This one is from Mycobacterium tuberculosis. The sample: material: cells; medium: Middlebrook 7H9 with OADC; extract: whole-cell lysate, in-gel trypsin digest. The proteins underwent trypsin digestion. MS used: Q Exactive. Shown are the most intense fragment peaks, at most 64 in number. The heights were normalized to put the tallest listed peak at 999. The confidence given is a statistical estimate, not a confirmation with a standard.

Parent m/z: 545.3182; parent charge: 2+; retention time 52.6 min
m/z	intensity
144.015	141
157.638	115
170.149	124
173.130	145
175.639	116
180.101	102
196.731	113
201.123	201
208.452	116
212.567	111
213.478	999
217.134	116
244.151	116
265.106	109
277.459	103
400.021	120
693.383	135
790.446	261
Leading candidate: LSVPFQTLGK, highly likely, 90%
PTMs: none; Molecular formula: C51H84N12O14; Monoisotopic mass: 1088.6230 Da; Precursor error: -1.1 ppm; Matched intensity: 23%; Bond coverage: 3 of 9; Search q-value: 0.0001; Observed mass: 1088.622 Da
Assignments: 693.383 is y6, 790.446 is y7, 201.123 is b2, 173.130 is a2